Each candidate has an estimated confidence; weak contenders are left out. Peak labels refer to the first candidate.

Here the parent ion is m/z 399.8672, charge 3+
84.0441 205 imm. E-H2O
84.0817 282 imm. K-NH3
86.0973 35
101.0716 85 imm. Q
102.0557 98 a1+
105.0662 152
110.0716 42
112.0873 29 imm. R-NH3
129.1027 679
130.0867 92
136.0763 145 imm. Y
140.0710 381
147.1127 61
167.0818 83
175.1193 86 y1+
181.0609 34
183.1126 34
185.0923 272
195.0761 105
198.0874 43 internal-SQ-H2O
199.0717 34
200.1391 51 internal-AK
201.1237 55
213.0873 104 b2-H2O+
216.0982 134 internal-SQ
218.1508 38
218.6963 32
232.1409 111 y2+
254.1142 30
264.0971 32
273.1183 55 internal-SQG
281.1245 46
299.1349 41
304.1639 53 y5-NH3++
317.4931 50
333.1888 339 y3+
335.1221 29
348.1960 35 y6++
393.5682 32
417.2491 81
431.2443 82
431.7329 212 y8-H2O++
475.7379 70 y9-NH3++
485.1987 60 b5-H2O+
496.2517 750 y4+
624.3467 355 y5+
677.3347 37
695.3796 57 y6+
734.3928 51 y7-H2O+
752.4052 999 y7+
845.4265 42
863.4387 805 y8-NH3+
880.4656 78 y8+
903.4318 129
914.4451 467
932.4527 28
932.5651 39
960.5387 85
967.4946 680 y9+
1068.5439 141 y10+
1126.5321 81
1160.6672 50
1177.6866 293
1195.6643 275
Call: ETSQGAKYTGR (confident, 99%)
Mods: none | Molecular formula: C49H80N16O19 | Precursor error: +1.0 ppm | Backbone bonds with an ion: 10 of 10 | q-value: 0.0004 | Source protein: Ubiquitin carboxyl-terminal hydrolase 54 (USP54, Q70EL1) | Species: Homo sapiens | Measured neutral mass: 1196.580 Da | Residues whose order the peaks leave open: none

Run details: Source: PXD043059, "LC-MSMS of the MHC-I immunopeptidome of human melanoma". Sample origin: Homo sapiens. Conditions of this sample: extract: MHC class I immunoprecipitated peptides. Keep in mind that nobody digested this sample with a protease before measuring it. Source instrument: orbitrap.